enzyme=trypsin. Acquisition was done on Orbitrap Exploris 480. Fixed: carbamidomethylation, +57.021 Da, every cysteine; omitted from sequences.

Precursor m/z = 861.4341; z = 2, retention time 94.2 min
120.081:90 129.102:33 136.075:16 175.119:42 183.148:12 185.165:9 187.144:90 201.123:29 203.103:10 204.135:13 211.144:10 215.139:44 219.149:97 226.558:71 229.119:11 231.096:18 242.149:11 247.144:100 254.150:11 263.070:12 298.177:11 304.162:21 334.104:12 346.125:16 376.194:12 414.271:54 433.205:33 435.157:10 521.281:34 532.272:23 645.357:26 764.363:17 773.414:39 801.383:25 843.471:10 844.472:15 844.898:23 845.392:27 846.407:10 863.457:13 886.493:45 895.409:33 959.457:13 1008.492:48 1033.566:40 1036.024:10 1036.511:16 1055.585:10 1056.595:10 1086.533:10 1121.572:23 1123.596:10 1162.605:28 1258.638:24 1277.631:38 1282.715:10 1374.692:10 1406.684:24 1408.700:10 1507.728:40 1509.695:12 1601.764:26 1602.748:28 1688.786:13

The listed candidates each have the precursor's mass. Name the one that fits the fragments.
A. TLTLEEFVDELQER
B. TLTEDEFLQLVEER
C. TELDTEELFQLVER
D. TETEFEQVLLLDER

B, that is, TLTEDEFLQLVEER. b and y ions with a match: 5 for A, 13 for B, 5 for C and 5 for D.

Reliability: 0.99
Peak annotations: 120.081 [imm F], 175.119 [y1], 187.144 [a2], 215.139 [b2], 298.177 [b3-H2O], 304.162 [y2], 346.125 [int(TED)], 433.205 [y3], 532.272 [y4], 645.357 [y5], 773.414 [y6], 886.493 [y7], 1033.566 [y8], 1162.605 [y9], 1277.631 [y10], 1406.684 [y11], 1507.728 [y12]
Probable co-eluting peptide: VFVTAM[Oxidation]DISPMDHLLMQDAFQR, charge 3, m/z 861.08; its peaks: 247.144 [b2], 521.281 [y4], 764.363 [y6], 895.409 [y7], 1008.492 [y8], 1121.572 [y9], 1258.638 [y10], 1601.764 [y13], 1688.786 [y14]